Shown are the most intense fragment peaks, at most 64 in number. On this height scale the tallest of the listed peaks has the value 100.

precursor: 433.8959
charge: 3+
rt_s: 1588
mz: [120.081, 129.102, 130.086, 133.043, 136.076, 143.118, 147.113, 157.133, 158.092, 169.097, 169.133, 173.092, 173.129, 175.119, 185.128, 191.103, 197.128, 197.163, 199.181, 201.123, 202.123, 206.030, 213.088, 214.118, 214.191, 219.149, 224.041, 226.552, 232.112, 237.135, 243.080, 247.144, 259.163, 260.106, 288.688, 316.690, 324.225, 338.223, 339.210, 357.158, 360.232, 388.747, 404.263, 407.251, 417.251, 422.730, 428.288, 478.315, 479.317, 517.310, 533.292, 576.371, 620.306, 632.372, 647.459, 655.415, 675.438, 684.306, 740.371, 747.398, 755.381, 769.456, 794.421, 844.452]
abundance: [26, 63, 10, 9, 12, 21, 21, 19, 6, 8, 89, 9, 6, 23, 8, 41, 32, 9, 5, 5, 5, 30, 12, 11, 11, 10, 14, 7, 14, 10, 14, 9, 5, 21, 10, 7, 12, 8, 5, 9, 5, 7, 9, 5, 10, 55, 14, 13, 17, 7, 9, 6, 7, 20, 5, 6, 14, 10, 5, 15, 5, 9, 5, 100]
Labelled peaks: y1 +R at 175.12, y3 +TK at 404.26, y5 +VE at 632.37, y5(2+) at 316.69, y6 +D at 747.40, y7 +P at 844.45, y7(2+) at 422.73, b2 +VC(cam) at 260.11, b3 +P at 357.16, y1-NH3 at 158.09, a2 at 232.11, immonium C(cam) at 133.04
Peptide matches:
#1 VC(cam)PVPDVETKR | confident, 99%
PTMs: carbamidomethylation on C2
Theoretical neutral mass: 1298.6653 Da
Bonds covered: 7 of 10
Organism: Fervidobacterium pennivorans
Measured neutral mass: 1298.666 Da
Peptide ends: one end was not made by the enzyme
Stretches of unproven order: V1-C2, V7-E8, T9-K10

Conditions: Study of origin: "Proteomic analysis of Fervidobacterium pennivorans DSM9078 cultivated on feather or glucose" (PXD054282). Material from Fervidobacterium pennivorans DSM 9078 was analysed. Experimental condition: strain: DSM 9078; genome: CP003260. enzyme=trypsin. MS/MS acquired on Orbitrap Exploris 480.